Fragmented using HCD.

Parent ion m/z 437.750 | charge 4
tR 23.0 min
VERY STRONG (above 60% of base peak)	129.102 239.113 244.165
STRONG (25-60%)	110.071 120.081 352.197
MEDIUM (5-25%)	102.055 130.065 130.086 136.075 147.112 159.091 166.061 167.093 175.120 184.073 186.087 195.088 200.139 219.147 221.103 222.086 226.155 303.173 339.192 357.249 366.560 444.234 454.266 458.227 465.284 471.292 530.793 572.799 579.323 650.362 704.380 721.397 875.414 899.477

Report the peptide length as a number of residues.
The peptide has 16 residues.

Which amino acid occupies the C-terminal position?
Residue: lysine (K).

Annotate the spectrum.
{"immonium E": 102.055, "immonium H": 110.071, "y1-18": 129.102, "y1-17": 130.086, "y1": 147.112, "internal NA": 186.087, "internal AK": 200.139, "b2-18": 221.103, "y2-18": 226.155, "b2": 239.113, "y2": 244.165, "b3": 352.197, "y3": 357.249, "y4-17": 454.266, "b4": 465.284, "y4": 471.292, "b10-17^2": 530.793, "b5": 579.323, "b6": 650.362, "b7": 721.397, "y8": 899.477}

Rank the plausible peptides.
THLINAAKLDEANLPK
Chance of being right: 99%
Alternatives: none in contention